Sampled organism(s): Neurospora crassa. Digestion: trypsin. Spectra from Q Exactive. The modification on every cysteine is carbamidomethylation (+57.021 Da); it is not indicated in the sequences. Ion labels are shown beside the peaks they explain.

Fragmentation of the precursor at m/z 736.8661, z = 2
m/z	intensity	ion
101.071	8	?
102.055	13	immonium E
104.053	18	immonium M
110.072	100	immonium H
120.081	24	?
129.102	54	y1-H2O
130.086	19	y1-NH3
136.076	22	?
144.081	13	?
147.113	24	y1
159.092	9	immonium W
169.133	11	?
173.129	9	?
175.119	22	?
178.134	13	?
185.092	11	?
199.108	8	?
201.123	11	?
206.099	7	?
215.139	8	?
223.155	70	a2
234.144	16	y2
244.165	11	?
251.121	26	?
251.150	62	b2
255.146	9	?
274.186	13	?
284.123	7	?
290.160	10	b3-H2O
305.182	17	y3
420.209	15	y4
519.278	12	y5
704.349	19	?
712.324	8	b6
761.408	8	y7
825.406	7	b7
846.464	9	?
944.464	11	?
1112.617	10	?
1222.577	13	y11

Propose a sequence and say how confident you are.
HLGSWMLEVDASK - 99%

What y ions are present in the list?
y1, y2, y3, y4, y5, y7 and y11.

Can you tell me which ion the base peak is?
What appears at m/z 110.072 is immonium H, namely the immonium ion of histidine.

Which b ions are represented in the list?
b2, b6 and b7.